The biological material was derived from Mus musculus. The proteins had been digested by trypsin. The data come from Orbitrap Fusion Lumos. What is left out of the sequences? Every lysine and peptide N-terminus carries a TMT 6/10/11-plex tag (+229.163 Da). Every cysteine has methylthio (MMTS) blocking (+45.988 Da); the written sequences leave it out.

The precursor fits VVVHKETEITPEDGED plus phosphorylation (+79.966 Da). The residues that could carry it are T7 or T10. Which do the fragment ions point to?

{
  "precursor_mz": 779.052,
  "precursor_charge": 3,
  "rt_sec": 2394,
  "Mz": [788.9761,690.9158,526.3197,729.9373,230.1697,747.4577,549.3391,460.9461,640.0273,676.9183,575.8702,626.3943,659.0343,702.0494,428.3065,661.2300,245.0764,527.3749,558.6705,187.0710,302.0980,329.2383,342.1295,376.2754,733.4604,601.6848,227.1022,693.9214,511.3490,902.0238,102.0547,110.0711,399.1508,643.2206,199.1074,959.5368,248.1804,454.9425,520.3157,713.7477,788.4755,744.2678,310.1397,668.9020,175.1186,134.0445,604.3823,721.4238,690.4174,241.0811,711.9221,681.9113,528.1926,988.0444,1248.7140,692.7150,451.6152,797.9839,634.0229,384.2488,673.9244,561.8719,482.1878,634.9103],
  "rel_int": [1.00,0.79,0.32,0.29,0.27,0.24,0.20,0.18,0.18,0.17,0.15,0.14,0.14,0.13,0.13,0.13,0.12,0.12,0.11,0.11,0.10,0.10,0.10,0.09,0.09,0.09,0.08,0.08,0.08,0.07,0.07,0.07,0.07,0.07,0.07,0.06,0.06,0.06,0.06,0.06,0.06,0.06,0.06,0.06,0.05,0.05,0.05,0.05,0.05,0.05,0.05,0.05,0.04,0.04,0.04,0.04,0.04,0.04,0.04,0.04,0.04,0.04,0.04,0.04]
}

Judged by b7(2+) at 626.3943, b8(2+) at 690.9158 and b9(2+) at 747.4577, the fit is to T10 and not to T7. It is on T10, making the peptide VVVHKETEIT[+79.9663]PEDGED.

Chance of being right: 99%
Labelled peaks: Imm-E 102.0547, Imm-H 110.0711, y1 134.0445, internal-GE 187.0710, internal-PE-CO 199.1074, internal-PE 227.1022, whole tag 230.1697, y2-H2O 245.0764, y3-H2O 302.0980, b1 329.2383, internal-PED 342.1295, internal-PEDG 399.1508, b2 428.3065, b5(2+) 511.3490, b3 527.3749, internal-PEDGE 528.1926, b6(2+) 575.8702, b7(2+) 626.3943, y6-H2O 643.2206, y6 661.2300, b8-H2O(2+) 681.9113, b8(2+) 690.9158, y7-H3PO4 744.2678, b9(2+) 747.4577, b10-H3PO4(2+) 788.9761, b12-H3PO4(2+) 902.0238, b13-H3PO4(2+) 959.5368, b14-H3PO4(2+) 988.0444